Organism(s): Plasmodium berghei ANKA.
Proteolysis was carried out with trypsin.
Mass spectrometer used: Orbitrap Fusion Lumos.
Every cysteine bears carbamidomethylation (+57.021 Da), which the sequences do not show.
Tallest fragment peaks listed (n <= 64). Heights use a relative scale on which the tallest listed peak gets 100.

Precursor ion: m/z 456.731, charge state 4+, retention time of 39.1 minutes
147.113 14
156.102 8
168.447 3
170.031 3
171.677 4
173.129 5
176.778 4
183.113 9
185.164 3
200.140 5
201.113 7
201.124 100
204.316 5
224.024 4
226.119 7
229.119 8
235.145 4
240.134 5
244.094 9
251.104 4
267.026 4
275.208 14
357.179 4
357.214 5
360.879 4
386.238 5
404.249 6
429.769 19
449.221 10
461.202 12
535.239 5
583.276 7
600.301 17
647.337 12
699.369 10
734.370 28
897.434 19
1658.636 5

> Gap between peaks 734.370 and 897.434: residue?
Measured gap 163.064 versus residue mass 163.063: a match to tyrosine (Y).

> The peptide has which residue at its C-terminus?
K (lysine).

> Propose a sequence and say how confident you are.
{"DIDKINEVYSNEEKK": 0.99}

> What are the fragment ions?
201.124 [a2+], 734.370 [y6+], 897.434 [y7+], 147.113 [y1+], 275.208 [y2+], 647.337 [y5+], 699.369 [b6+], 449.221 [y7++], 244.094 [int(NE)], 229.119 [b2+], 404.249 [y3+], 357.214 [int(IDK)], 386.238 [y3-H2O+], 357.179 [int(INE)], 251.104 [int(YS)]

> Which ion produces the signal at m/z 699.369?
That peak, m/z 699.369, is b6+: the first 6 residues (DIDKIN), charge 1+.

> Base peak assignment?
The identity of the m/z 201.124 peak is a2+: the first 2 residues (DI), charge 1+, minus CO.

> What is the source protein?
Structural maintenance of chromosomes protein (PBANKA_1108700, A0A509ALR5), residues 489 to 503.